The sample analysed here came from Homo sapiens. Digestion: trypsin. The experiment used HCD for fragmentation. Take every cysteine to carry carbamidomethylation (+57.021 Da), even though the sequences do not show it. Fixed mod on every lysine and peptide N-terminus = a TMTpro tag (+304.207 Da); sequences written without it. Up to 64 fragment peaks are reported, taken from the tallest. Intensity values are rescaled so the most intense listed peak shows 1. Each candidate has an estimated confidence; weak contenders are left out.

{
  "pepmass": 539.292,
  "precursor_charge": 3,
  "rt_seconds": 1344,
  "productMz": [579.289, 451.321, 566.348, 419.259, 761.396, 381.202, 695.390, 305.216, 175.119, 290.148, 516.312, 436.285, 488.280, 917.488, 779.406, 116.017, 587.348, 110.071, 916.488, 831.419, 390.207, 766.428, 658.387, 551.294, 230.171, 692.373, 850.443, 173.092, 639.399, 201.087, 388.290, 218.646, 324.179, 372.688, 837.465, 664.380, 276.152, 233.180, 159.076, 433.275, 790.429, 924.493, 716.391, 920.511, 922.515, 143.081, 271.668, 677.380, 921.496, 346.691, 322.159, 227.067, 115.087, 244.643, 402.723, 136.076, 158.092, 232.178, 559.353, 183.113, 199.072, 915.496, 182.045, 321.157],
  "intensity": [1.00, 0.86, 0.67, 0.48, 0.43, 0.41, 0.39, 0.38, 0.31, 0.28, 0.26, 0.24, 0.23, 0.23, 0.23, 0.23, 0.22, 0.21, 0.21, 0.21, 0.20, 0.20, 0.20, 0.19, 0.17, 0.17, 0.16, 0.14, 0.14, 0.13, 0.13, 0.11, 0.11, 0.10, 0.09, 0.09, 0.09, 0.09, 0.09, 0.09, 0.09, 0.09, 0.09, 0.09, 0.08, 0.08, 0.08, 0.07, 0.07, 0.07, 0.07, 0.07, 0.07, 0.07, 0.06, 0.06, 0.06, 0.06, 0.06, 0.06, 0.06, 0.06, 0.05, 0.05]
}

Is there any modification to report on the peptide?
No, none to report.

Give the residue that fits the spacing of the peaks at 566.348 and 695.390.
The spacing of 129.042 matches glutamate (E), whose residue mass is 129.043.

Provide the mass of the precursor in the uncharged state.
The calculation (m/z − 1.00728) × 3 returns 1614.854 Da.

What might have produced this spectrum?
NCLSAAEDK (secure, 99%)

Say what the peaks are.
AA-CO internal (115.09), AA internal (143.08), SA internal (159.08), AE-CO internal (173.09), AE internal (201.09), intact tag (305.22), b1 (419.26), y1 (451.32), a2 (551.29), y2 (566.35), b2 (579.29), a3 (664.38), y3-H2O (677.38), b3 (692.37), y3 (695.39), b4-H2O (761.40), y4 (766.43), b4 (779.41), y5 (837.47), b5 (850.44), y6 (924.49)